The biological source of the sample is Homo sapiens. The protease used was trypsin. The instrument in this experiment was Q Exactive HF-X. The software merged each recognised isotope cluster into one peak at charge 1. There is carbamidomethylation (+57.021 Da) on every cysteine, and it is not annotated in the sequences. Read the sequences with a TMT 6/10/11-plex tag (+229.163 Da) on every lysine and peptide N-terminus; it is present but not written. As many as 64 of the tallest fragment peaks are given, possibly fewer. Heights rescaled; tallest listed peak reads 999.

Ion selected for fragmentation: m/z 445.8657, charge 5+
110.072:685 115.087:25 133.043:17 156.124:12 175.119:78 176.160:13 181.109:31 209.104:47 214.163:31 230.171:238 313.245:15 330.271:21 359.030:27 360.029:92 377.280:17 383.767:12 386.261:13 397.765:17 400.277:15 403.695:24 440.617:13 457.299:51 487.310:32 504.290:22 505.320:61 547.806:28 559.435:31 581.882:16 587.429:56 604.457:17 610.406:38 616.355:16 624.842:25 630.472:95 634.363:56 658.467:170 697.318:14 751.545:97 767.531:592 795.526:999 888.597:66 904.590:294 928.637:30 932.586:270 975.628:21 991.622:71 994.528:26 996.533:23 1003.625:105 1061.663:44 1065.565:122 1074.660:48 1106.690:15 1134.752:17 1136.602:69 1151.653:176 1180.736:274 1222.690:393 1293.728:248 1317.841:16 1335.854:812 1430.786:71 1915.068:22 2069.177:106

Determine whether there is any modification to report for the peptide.
No modifications to list.

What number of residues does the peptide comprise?
11 residues in total.

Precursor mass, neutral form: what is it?
Applying (m/z − 1.00728) × 5 yields 2224.292 Da.

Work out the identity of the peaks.
y2 at 505.32; y3 at 634.36; y4 at 991.62; y5 at 1151.65; y6 at 1222.69; y7 at 1293.73; y8 at 1430.79; b1 at 587.43; b2 at 658.47; b3 at 795.53; b4 at 932.59; b5 at 1003.63; b6 at 1074.66; y2-H2O at 487.31; y3-H2O at 616.36; a1 at 559.44; a2 at 630.47; a3 at 767.53; a4 at 904.59; a5 at 975.63; int AH-CO at 181.11; int AH at 209.10; immonium H at 110.07; immonium C(cam) at 133.04; cleaved tag at 230.17

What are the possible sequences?
KAHHAACKEEK - very high, 99%

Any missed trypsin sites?
Yes: after K1 and K8 (2 in all).

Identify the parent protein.
Protein kinase C and casein kinase substrate in neurons protein 2 (PACSIN2, Q9UNF0), residues 157 to 167.